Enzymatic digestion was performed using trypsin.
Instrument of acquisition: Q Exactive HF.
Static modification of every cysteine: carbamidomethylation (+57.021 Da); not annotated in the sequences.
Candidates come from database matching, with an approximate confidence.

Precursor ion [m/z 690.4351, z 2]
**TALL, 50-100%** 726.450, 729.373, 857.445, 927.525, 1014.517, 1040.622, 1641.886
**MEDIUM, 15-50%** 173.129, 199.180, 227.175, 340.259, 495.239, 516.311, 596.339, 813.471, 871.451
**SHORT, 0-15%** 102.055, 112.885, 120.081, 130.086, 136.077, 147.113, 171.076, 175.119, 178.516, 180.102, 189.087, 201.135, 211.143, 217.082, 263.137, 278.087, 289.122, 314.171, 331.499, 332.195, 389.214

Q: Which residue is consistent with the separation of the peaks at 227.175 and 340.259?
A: The spacing comes out at 113.084. That corresponds to leucine or isoleucine (L/I), residue mass 113.084.

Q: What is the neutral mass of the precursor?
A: 1378.856 Da [(m/z − 1.00728) × 2].

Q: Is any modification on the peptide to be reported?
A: No, none to report.

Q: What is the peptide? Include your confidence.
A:
1. LLILNSPLALNAK	very high

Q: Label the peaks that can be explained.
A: y_1-NH3 (130.086), y_1 (147.113), a_2 (199.180), int PL (211.143), b_2 (227.175), y_3 (332.195), b_3 (340.259), y_5 (516.311), y_7 (726.450), y_9 (927.525)

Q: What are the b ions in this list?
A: b2 and b3.